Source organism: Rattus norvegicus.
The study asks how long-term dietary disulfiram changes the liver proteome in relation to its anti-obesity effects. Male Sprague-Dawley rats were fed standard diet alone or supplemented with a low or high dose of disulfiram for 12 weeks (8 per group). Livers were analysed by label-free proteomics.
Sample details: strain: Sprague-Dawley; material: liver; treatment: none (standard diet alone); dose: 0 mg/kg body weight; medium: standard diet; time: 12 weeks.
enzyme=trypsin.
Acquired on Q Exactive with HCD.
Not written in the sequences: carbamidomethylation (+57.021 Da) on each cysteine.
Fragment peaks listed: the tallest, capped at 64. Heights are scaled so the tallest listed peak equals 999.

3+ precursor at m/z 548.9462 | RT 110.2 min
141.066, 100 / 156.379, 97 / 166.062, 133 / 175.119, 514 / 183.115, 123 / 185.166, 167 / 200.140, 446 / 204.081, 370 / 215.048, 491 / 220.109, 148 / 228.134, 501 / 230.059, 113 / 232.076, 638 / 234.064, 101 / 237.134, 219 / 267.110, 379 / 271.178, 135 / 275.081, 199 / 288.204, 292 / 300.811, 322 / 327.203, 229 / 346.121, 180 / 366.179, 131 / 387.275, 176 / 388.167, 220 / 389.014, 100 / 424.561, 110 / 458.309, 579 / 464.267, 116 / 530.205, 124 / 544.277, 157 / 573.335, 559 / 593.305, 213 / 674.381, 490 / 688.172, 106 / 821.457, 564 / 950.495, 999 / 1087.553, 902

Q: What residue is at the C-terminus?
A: Arginine, R.

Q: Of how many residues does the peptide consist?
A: 14 residues long.

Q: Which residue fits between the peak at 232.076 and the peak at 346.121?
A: Spacing 114.045 -> asparagine (N), residue mass 114.043.

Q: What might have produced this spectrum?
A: ACNLVHEFTDAVIR
Match confidence: very strong

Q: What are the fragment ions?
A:
175.119 → y1
200.140 → internal NL-CO
204.081 → a2
228.134 → internal NL
232.076 → b2
237.134 → internal VH
267.110 → internal HE
271.178 → y2-NH3
275.081 → internal CN
288.204 → y2
327.203 → internal NLV
346.121 → b3
366.179 → internal VHE
387.275 → y3
388.167 → internal CNL
458.309 → y4
544.277 → y9^2+
573.335 → y5
674.381 → y6
821.457 → y7
950.495 → y8
1087.553 → y9

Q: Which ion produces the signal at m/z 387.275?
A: The peak at m/z 387.275 is the ion y3, which here means the last 3 residues (VIR), charge 1+.